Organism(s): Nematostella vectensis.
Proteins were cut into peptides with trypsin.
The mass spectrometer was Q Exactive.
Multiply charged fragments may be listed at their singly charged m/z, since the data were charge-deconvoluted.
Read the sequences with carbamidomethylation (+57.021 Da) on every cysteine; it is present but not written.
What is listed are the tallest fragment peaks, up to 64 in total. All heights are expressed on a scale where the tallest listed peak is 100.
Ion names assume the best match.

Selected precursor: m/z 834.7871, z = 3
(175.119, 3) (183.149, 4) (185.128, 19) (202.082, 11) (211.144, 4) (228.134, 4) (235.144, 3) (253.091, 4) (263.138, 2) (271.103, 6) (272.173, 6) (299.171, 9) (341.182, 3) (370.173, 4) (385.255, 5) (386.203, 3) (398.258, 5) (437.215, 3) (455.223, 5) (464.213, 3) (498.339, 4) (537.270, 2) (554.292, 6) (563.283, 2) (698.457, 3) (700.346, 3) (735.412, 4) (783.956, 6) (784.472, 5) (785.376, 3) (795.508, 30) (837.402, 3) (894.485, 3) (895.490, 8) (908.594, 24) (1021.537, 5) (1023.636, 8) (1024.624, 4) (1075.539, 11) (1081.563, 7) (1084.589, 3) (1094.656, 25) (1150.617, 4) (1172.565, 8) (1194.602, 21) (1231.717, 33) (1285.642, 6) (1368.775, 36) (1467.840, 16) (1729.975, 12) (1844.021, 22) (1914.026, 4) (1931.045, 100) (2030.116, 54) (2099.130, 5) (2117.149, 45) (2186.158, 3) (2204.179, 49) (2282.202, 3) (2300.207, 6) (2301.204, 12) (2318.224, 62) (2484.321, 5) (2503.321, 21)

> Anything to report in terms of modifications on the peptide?
The answer is no.

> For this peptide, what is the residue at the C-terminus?
Arginine (R).

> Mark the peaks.
y17 (1931.045); y21 (2318.224); y18 (2030.116); y20 (2204.179); y19 (2117.149); y12 (1368.775); y11 (1231.717); y7 (795.508); y10 (1094.656); y8 (908.594); y16 (1844.021); b2 (185.128); y13 (1467.840); y15 (1729.975); y21-17 (2301.204); int NS (202.082); b3 (299.171); y14^2+ (783.956); y2 (272.173); y21-18 (2300.207); b6-18 (554.292); y3 (385.255); y19-18 (2099.130); y7^2+ (398.258); b5-18 (455.223); y17-17 (1914.026); y4 (498.339); int LP-28 (183.149); int LN (228.134); y21-18^2+ (1150.617); int LP (211.144); y1 (175.119); int HADL (437.215); int VSNY (464.213); y20-18 (2186.158); int YV-28 (235.144); b4 (386.203); y6 (698.457); int YV (263.138)

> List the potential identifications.
* ALNSSVSNYVVHHADLPTVIIPR [99%]